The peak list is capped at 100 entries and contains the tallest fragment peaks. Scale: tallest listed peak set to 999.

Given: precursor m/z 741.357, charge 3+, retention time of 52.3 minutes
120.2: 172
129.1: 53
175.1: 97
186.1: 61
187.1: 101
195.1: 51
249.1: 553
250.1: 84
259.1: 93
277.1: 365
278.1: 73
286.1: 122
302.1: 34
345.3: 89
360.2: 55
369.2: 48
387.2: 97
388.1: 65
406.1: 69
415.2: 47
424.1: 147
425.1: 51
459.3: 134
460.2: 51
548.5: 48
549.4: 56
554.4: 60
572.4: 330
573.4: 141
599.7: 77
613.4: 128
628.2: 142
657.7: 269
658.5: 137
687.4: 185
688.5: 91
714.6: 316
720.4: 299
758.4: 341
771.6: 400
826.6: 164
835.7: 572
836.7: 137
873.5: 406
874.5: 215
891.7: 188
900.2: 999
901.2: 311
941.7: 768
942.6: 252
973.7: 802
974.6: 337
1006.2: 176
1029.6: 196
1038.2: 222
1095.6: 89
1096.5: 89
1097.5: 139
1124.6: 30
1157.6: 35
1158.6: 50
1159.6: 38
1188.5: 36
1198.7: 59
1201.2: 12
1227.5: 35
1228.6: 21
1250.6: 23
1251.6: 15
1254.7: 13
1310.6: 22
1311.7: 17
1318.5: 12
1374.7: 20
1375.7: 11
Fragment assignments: {"175.1": "y1", "249.1": "a2", "259.1": "b2-H2O", "277.1": "b2", "345.3": "y3", "406.1": "b3-H2O", "424.1": "b3", "425.1": "b3 13C", "459.3": "y4", "460.2": "y4 13C", "554.4": "y5-H2O", "572.4": "y5", "573.4": "y5 13C", "657.7": "y12 2+", "687.4": "y6", "688.5": "y6 13C", "714.6": "y13 2+", "758.4": "y7", "771.6": "y14 2+", "835.7": "y15 2+", "873.5": "y8", "874.5": "y8 13C", "900.2": "y16 2+", "973.7": "y17 2+", "1029.6": "y10", "1038.2": "y18 2+", "1158.6": "y11", "1159.6": "y11 13C", "1250.6": "b10", "1251.6": "b10 13C"}
Matches:
1) FEM(+15.99)EQNLRQ(+0.98)GVDADINGLR [0.90]
2) FEM(+15.99)EQN(+0.98)LRQGVDADINGLR [0.05]
The fragments leave the site open.
Modified residues: oxidation on M3 and deamidation on Q9 | Share of listed intensity explained: 60% | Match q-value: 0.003 | Protein's organism: Homo sapiens | Precursor neutral mass: 2221.049 Da | Order taken from the database: G17-L18

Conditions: Organism of origin: Homo sapiens. Recorded for this sample: strain: HEK293T; material: cells; extract: GFP-Trap immunoprecipitate, on-bead tryptic digest. Digested with trypsin. Spectra were recorded on Orbitrap Fusion using HCD fragmentation. Low-resolution MS/MS; allow 0.5 m/z on fragment masses.